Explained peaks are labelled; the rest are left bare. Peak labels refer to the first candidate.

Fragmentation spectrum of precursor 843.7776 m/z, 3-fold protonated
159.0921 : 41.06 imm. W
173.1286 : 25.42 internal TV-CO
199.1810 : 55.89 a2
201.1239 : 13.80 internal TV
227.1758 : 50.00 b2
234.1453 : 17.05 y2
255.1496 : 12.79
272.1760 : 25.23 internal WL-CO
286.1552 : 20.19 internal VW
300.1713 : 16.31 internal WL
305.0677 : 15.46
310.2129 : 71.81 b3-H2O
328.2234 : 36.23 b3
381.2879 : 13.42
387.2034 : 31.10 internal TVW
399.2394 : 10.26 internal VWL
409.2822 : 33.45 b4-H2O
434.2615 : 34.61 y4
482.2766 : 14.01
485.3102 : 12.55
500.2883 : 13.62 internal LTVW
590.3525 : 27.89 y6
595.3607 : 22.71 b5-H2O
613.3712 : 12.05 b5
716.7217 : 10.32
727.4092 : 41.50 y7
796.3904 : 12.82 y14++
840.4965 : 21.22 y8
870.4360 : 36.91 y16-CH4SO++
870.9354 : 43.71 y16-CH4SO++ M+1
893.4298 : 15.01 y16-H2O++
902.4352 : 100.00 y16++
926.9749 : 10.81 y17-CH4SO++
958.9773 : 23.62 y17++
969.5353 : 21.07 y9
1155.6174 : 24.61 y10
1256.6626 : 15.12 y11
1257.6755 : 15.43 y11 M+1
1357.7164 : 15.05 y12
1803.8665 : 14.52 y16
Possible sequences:
1. LLTVWLPDSM[+15.9949]TTWEIHGVSLSK (very strong, 99%)
Elemental formula: C116H181N27O34S
Backbone bonds with an ion: 14 of 21
Protein match: Complement C4-B (C4b, P01029)
Position in protein: 792-813
Residues whose order the peaks leave open: V4-W5, P7-D8, S9-M10, G17-V18, S19-L20, S21-K22

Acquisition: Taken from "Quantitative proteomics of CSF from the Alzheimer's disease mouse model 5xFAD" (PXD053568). Derived from Mus musculus. The sample: material: cerebrospinal fluid. Proteolysis was carried out with trypsin. Spectra were recorded on Q Exactive HF using HCD fragmentation.